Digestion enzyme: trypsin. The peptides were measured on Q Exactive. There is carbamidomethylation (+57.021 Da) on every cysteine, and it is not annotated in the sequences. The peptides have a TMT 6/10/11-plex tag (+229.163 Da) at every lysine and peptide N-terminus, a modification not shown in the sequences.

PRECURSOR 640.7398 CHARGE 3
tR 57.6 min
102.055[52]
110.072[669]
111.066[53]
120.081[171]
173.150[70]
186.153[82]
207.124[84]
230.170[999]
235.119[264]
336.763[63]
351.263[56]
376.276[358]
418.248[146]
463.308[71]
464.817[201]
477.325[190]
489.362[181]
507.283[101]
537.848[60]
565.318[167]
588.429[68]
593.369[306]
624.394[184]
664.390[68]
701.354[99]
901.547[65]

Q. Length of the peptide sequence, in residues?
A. It has 10 residues.

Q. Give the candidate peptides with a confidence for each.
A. KIIDEQFVLK, 0.99

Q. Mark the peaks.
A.
- 230.17: intact tag
- 376.28: y(1)
- 593.37: b(6)^2
- 464.82: b(4)^2
- 489.36: y(2)
- 120.08: imm. F
- 588.43: y(3)
- 102.06: imm. E

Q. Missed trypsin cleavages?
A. 1, namely after K1.

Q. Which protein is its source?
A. Very long-chain specific acyl-CoA dehydrogenase, mitochondrial (acadvl, A0AB32TU96), residues 562 to 571.

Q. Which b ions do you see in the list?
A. b4 and b6.

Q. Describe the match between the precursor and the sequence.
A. theoretical_mz=640.7427; error=-4.6 ppm.